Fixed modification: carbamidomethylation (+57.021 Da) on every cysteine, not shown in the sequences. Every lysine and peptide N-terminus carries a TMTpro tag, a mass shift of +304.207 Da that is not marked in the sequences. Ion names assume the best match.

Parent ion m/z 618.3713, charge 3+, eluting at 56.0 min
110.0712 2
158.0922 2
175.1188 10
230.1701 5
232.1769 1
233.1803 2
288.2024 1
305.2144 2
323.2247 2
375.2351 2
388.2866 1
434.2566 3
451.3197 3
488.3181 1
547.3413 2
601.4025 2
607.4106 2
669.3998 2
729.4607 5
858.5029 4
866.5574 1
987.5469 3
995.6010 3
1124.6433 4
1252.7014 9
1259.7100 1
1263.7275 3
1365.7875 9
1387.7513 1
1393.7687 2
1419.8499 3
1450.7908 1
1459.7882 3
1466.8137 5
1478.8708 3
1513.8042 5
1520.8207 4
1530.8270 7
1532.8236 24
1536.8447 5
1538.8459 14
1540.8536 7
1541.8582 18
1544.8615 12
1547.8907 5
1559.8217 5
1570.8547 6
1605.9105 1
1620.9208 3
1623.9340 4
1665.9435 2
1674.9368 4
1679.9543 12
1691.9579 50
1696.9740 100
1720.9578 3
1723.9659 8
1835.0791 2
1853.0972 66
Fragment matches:
175.1188	y1
288.2024	y2
375.2351	y3
488.3181	y4
601.4025	y5
729.4607	y6
858.5029	y7
987.5469	y8
1419.8499	y9
434.2566	b1
866.5574	b2
995.6010	b3
1124.6433	b4
1252.7014	b5
1365.7875	b6
1478.8708	b7
158.0922	y1-NH3
1547.8907	b8-H2O
1853.0972	precursor
305.2144	tag ion
Candidate: EKEEQLLSLR
Match confidence: very strong
Alternatives: none close
Calculated mass: 1852.0915 Da
Bond coverage: 9 of 9
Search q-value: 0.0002
Residues the ladder does not order: none

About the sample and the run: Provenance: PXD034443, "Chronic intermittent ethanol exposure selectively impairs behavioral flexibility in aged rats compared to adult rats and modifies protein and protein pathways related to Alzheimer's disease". Biological source: Rattus norvegicus. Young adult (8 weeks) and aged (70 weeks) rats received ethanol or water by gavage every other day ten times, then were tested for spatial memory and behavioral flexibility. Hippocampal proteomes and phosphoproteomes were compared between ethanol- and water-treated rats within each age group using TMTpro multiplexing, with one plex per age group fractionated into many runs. Experimental condition: material: hippocampus; time: young adult (8 weeks old at start); tmt mix: ethanol gavage and water gavage rats; fraction: 24. Protein digestion was performed with trypsin. For these measurements the instrument was Q Exactive HF.